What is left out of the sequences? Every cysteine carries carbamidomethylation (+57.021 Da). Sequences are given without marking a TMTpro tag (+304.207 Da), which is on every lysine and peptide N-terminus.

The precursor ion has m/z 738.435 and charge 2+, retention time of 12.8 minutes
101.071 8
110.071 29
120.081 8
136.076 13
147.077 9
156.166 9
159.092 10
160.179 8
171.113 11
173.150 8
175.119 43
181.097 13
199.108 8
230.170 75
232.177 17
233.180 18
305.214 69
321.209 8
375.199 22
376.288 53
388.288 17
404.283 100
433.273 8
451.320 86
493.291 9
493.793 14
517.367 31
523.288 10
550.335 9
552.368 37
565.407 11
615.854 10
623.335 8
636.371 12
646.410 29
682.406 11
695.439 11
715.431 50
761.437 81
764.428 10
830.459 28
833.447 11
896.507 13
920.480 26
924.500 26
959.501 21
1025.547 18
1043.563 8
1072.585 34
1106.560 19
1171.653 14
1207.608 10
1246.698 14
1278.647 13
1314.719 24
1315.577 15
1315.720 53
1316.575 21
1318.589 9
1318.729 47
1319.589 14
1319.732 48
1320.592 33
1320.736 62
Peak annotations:
136.076	immonium Y
305.214	whole tag
376.288	a1+
404.283	b1+
451.320	y1+
517.367	b2+
552.368	y2+
646.410	b3+
715.431	y3+
761.437	b4+
830.459	y4+
896.507	a5+
924.500	b5+
959.501	y5+
1025.547	b6+
1072.585	y6+
Candidate sequences:
* VLEDYTK 99%
Modified residues: only the fixed ones; Monoisotopic mass: 1474.8528 Da; Matched intensity: 44%; Backbone bonds with an ion: 6 of 6; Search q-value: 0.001; From protein: Polyamine-transporting ATPase 13A3 (Atp13a3, Q5XF89); Position in protein: 670-676; Species: Mus musculus; Precursor neutral mass: 1474.855 Da; Order taken from the database: none

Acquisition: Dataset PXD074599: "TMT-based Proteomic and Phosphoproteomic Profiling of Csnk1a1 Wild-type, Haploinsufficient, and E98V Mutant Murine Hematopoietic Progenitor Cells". The specimen is from Mus musculus. The study profiles the proteome and phosphoproteome of murine hematopoietic progenitor cells carrying different Csnk1a1 genotypes: wild type, heterozygous floxed, Cre-excised haploinsufficient (modelling del(5q) MDS) and the E98V point mutant. All genotypes were multiplexed with TMTpro 16-plex labelling, and the pooled peptides were high-pH fractionated, with phosphopeptides enriched for the phosphoproteome. Sample details: material: hematopoietic progenitor cells; extract: total proteome; mixed genotypes: Csnk1a1 wild type, heterozygous floxed, haploinsufficient, E98V mutant; fraction: 28. Cleavage enzyme: trypsin. Fragmentation: HCD; instrument: Orbitrap Exploris 480.